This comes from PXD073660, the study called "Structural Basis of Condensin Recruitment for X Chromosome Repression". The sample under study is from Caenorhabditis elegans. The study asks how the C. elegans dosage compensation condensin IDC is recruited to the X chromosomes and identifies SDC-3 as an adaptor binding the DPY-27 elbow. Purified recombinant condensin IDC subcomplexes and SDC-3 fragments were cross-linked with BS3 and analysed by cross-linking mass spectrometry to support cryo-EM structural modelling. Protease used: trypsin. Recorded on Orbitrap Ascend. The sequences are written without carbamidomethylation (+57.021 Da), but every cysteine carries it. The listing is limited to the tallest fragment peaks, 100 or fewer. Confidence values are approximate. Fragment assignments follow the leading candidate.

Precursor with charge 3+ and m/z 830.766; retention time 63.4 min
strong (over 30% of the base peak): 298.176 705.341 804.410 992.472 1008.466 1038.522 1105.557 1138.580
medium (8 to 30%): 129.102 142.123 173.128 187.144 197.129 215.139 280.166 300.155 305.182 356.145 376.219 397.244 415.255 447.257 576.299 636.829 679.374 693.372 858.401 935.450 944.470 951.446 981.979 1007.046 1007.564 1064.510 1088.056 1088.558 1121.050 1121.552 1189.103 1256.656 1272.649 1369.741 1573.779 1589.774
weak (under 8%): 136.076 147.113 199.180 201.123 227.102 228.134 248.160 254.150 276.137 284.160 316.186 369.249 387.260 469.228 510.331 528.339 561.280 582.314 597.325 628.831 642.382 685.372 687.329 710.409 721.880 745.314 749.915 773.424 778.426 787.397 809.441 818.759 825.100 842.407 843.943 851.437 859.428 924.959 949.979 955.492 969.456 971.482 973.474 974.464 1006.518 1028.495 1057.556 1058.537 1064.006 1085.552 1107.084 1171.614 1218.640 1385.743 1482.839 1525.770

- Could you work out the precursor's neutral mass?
  2489.276 Da, found by subtracting 1.00728 from the m/z and multiplying the difference by 3.

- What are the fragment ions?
  y1-H2O = 129.102; y1 = 147.113; int. TV-CO = 173.128; a2 = 187.144; b2-H2O = 197.129; int. TV = 201.123; b2 = 215.139; int. PE = 227.102; int. LN = 228.134; y2 = 248.160; int. M[+15.9949]K = 276.137; b3-H2O = 298.176; y3 = 305.182; b3 = 316.186; int. PEE = 356.145; y4 = 376.219; a4 = 387.260; b4-H2O = 397.244; b4 = 415.255; y5 = 447.257; int. PEEI = 469.228; b5-H2O = 510.331; b5 = 528.339; y6 = 576.299; int. PEEIL = 582.314; b11^2 = 636.829; b6 = 642.382; y7-H2O = 687.329; b12^2 = 693.372; y7 = 705.341; b13^2 = 749.915; b14^2 = 778.426; y15^2 = 787.397; y8 = 804.410; b15^2 = 843.943; y16^2 = 851.437; y17^2 = 924.959; y9 = 935.450; y18-CH4SO^2 = 949.979; y18-NH3^2 = 973.474; y10-H2O = 974.464; y18^2 = 981.979; y10 = 992.472; y19-CH4SO^2 = 1006.518; y19^2 = 1038.522; y20^2 = 1088.056; y20^2 M+1 = 1088.558; y11 = 1105.557; y21^2 = 1138.580; y22^2 = 1189.103; y12 = 1218.640; b11 = 1272.649; b12 = 1385.743; y15 = 1573.779

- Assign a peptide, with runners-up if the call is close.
  ITTVLNM[+15.9949]KPEEILGMVEEAAGTK
Est. probability: 99%

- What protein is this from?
  Mitotic chromosome and X-chromosome-associated protein mix-1 (mix-1, Q09591), residues 151 to 173.

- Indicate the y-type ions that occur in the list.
  y1, y2, y3, y4, y5, y6, y7, y8, y9, y10, y11, y12, y15, y16, y17, y18, y19, y20, y21 and y22.

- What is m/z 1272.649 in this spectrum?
  mz=1272.649; ion=b11; description=the first 11 residues (ITTVLNMKPEE), charge 1+